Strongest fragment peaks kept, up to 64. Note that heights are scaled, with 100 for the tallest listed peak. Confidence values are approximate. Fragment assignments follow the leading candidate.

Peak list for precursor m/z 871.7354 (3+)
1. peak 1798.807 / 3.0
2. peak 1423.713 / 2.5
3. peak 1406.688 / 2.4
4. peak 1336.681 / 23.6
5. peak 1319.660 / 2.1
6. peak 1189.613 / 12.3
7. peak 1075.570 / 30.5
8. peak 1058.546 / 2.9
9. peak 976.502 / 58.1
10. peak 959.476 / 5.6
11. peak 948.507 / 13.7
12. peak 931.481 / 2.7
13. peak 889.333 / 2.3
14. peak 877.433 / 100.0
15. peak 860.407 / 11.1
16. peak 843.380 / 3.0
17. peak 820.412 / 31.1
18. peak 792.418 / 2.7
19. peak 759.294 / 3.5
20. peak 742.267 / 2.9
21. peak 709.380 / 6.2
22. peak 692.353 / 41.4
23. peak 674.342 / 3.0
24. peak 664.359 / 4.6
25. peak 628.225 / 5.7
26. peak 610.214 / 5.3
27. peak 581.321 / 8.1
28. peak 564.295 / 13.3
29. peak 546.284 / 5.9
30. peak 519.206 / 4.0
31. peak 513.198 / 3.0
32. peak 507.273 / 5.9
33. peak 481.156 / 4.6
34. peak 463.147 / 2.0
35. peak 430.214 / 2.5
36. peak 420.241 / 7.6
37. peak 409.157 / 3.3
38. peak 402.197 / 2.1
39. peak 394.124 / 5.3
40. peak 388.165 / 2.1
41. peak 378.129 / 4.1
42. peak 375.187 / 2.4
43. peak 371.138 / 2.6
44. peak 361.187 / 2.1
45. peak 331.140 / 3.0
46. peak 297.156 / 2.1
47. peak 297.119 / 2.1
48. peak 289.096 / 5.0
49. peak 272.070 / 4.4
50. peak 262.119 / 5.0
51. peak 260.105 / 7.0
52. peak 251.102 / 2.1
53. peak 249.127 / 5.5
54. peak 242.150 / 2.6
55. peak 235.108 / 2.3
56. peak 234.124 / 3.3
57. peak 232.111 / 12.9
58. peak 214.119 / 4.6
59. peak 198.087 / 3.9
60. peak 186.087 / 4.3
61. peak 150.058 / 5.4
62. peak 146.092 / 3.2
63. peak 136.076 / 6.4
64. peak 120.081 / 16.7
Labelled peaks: {"150.06": "y1", "249.13": "y2", "409.16": "y3", "420.24": "b1", "507.27": "b2", "564.30": "b3", "692.35": "b4", "820.41": "b5", "877.43": "b6", "976.50": "b7", "1075.57": "b8", "1189.61": "b9", "1336.68": "b10", "1423.71": "b11", "519.21": "y4-H2O", "546.28": "b3-H2O", "674.34": "b4-H2O", "860.41": "b6-NH3", "959.48": "b7-NH3", "1058.55": "b8-NH3", "1319.66": "b10-NH3", "1406.69": "b11-NH3", "1798.81": "b14-H2O", "664.36": "a4", "792.42": "a5", "948.51": "a7", "186.09": "int(GQ)", "214.12": "int(VN)", "232.11": "int(C(cam)V-CO)", "234.12": "int(NF-CO)", "235.11": "int(FS)", "242.15": "int(IQ)", "251.10": "int(SY)", "260.11": "int(C(cam)V)", "262.12": "int(NF)", "289.10": "int(QC(cam))", "361.19": "int(VNF)", "378.13": "int(DDF)", "388.17": "int(QC(cam)V)", "394.12": "int(YDD)", "481.16": "int(SYDD)", "513.20": "int(FSYD)", "120.08": "Imm-F", "136.08": "Imm-Y"}
Sequence: (tmtpro)-DSGQQGVVNFSYDDFIQC(cam)VM - 0.99
Modifications: a TMTpro tag on the N-terminus and carbamidomethylation on C18
Precursor mass error: -0.2 ppm
Share of listed intensity explained: 88%
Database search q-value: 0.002
Protein: Sorcin (Sri, A0ABK0LJ61)
Position in protein: 201-220
Taxon: Rattus norvegicus
Precursor neutral mass: 2612.184 Da

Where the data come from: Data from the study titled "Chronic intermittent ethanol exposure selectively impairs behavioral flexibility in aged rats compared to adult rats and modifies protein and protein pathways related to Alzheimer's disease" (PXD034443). Sample organism: Rattus norvegicus. Conditions of this sample: material: hippocampus; time: aged (70 weeks old at start); tmt mix: ethanol gavage and water gavage rats; fraction: 20. Enzyme used for proteolysis: trypsin. The mass spectrometer was Q Exactive HF.